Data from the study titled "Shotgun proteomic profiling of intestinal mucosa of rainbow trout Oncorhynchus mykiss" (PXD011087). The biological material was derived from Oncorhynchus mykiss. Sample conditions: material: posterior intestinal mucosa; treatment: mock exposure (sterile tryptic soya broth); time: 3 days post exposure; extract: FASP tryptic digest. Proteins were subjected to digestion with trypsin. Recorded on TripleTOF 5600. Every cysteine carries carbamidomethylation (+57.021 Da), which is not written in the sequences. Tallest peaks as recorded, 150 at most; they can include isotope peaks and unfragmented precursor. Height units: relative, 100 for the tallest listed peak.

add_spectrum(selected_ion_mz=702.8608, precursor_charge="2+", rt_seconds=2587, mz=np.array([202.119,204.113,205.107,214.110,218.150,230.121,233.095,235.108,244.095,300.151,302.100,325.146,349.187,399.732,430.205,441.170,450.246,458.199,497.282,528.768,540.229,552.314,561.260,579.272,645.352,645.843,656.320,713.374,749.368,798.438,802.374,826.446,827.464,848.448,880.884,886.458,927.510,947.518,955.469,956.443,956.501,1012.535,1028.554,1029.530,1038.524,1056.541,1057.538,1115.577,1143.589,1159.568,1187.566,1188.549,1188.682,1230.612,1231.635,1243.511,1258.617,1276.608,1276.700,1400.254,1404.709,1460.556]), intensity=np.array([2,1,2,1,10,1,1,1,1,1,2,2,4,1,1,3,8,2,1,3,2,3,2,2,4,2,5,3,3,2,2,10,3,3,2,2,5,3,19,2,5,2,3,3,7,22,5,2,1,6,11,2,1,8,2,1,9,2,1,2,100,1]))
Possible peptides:
  DADRVVGLETMAK | 0.99
Modified residues: none
Formula: C58H101N17O21S
Theoretical neutral mass: 1403.7079 Da
Mass error: -0.6 ppm
Intensity explained: 77%
Stretches of unproven order: A2-D3, V6-L8
Peak annotations: 218.150 y2, 349.187 y3, 450.246 y4, 579.272 y5, 848.448 y8, 947.518 y9, 552.314 y10++, 645.352 y12++, 302.100 b3, 458.199 b4, 826.446 b8, 955.469 b9, 1056.541 b10, 528.768 b10++, 1187.566 b11, 1258.617 b12, 561.260 y5-H2O, 441.170 b4-NH3, 1038.524 b10-H2O, 430.205 a4, 1159.568 a11, 1230.612 a12, 1404.709 parent, 233.095 int(TM), 1057.538 b10 M+1